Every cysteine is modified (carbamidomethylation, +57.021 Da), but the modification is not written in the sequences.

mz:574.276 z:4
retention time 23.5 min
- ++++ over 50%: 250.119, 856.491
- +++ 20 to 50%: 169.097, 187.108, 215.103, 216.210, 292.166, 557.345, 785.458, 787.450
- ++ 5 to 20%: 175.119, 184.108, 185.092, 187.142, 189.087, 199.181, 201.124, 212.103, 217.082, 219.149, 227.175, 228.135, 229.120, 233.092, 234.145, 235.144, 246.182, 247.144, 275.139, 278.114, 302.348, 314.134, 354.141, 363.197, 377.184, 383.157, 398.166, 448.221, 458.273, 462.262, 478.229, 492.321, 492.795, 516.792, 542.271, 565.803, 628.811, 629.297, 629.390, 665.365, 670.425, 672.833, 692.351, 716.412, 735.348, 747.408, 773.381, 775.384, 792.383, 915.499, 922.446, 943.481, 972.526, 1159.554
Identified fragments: a2 187.108 | b2 215.103 | y7 787.450 | y6 716.412 | y2 246.182 | y4 492.321 | y15^2 792.383 | y8 915.499 | y9 972.526
Proposed peptides: {"VDPNGEVHTDGNSGQASHFVVK": 0.90}
Mods: none
Elemental formula: C97H148N30O35
Calculated monoisotopic mass: 2293.0723 Da
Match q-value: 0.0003
Neutral mass: 2293.075 Da
Order not fixed by the main ion series: V1-D2, P3-V7, H8-S13, S17-H18, F19-V20, V21-K22

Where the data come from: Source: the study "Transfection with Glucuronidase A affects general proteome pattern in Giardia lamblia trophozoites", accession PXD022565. Species of origin: Giardia duodenalis assemblage B. Sample conditions: strain: WBC6; material: trophozoites; genotype: wild type (untransfected); medium: modified TYI-S-33. Proteolysis: trypsin. Setup: Q Exactive HF, HCD.